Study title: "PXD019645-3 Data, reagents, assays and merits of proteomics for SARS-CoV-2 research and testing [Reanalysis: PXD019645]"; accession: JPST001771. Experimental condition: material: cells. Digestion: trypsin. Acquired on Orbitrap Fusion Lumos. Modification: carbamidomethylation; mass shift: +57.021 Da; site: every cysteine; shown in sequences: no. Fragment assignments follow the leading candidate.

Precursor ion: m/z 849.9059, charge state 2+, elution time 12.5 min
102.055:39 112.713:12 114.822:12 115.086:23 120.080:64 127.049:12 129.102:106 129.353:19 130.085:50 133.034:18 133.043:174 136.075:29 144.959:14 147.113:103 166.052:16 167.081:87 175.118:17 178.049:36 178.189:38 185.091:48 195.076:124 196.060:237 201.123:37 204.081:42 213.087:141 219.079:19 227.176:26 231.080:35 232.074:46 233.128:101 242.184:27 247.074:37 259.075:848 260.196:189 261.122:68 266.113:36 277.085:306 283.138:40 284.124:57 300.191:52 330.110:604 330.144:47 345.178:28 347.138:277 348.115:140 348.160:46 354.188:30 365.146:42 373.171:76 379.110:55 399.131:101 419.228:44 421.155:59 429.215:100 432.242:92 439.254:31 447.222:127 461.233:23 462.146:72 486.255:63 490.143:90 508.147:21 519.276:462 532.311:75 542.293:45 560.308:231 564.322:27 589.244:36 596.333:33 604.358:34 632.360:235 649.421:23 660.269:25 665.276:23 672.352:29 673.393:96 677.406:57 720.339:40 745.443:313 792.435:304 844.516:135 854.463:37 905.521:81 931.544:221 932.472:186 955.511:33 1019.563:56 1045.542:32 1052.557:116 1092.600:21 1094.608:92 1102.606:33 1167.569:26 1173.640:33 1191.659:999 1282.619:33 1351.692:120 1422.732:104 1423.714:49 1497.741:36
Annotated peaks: y1 +K 147.113; y2 +I 260.196; y4 +GD 432.242; y5 +S 519.276; y6 +I 632.360; y7 +L 745.443; y8 +V 844.516; y9 +S 931.544; y10 +Y 1094.608; y11 +P 1191.659; y11²⁺ 596.333; y12 +C 1351.692; y13 +A 1422.732; b2 +EM(ox) 277.085; b4 +AC 508.147; y1-H2O 129.102; y1-NH3 130.085; y2-H2O 242.184; y11-H2O 1173.640; b2-CH4SO 213.087; b2-H2O 259.075; b3-CH4SO 284.124; b3-H2O 330.110; b4-H2O 490.143; a1 102.055; int. IS 201.123; int. AC-CO 204.081; int. M(ox)A 219.079; int. LI 227.176; int. AC 232.074; int. PY-CO 233.128; int. PY 261.122; int. SVL 300.191; int. ISGD 373.171; int. M(ox)AC 379.110; int. CPY 421.155; int. PYSV 447.222; int. PYSVL 560.308; int. PYSVLI 673.393; imm C(cam) 133.043; imm Y 136.075
Top hit: EM(ox)ACPYSVLISGDIK - firm
Mods: oxidation on M2; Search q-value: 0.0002; Neutral mass: 1697.797 Da